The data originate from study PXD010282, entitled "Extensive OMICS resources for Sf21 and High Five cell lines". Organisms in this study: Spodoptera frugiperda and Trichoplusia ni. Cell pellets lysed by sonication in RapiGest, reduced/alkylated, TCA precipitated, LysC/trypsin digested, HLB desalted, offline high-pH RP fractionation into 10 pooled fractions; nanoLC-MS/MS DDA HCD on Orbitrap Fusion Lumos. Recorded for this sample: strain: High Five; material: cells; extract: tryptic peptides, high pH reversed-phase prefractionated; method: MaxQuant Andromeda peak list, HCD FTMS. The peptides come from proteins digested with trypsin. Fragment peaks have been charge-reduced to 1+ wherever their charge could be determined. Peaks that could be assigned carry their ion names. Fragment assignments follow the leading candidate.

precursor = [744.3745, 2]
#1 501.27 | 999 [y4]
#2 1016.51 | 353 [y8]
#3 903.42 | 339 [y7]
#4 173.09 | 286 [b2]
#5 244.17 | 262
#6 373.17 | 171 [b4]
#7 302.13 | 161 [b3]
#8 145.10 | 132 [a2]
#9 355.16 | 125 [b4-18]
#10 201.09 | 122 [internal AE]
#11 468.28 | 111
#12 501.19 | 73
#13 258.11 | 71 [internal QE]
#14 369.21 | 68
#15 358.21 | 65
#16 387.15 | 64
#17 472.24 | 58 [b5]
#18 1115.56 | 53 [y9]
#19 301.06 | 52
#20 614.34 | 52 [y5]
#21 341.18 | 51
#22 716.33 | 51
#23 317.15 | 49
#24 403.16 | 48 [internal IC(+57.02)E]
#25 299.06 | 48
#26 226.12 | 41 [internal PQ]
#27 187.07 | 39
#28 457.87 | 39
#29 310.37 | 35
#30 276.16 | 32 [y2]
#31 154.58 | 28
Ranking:
1. TAEAVIC(+57.02)EIPQEK (confident)
PTMs: carbamidomethylation on C7
Molecular formula: C63H106N16O23S
Precursor mass error: +0.5 ppm
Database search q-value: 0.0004
Cleavage: one end was not made by the enzyme
Order not fixed by the main ion series: T1-A2, C7-E8, P10-Q11, E12-K13